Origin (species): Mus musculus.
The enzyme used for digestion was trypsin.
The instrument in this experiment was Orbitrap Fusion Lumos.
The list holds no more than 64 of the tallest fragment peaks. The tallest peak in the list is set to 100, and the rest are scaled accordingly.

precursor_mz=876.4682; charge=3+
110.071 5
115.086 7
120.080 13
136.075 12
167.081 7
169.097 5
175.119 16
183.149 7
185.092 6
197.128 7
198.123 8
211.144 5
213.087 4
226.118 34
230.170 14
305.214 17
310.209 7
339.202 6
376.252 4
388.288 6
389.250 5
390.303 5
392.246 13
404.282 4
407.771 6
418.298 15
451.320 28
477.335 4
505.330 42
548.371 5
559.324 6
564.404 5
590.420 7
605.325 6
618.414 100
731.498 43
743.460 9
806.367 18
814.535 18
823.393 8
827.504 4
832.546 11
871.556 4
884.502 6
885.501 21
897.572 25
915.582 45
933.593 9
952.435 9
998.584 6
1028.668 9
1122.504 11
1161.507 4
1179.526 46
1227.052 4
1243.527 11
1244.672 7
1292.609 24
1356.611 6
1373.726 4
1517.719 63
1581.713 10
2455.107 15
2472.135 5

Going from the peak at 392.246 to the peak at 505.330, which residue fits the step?
Observed 113.084, residue mass 113.084, matched to leucine or isoleucine (L/I).

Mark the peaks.
175.119 → y1 +R
389.250 → y3 +TL
605.325 → y5 +SE
823.393 → y6 +W(diox)
952.435 → y7 +E
1243.527 → y10 +GSM(ox)
1356.611 → y11 +I
1581.713 → y13 +PQ
392.246 → b1 +(tmtpro)-S
505.330 → b2 +L
618.414 → b3 +L
731.498 → b4 +L
832.546 → b5 +T
933.593 → b6 +T
806.367 → y6-NH3
1122.504 → y9-CH4SO
1179.526 → y10-CH4SO
1292.609 → y11-CH4SO
1517.719 → y13-CH4SO
814.535 → b5-H2O
915.582 → b6-H2O
1028.668 → b7-H2O
477.335 → a2
590.420 → a3
183.149 → internal-IP-CO
198.123 → internal-PQ-CO
211.144 → internal-IP
226.118 → internal-PQ
339.202 → internal-IPQ
305.214 → cleaved tag

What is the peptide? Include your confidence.
(tmtpro)-SLLLTTIPQIGSM(ox)EW(diox)SETLR (90%)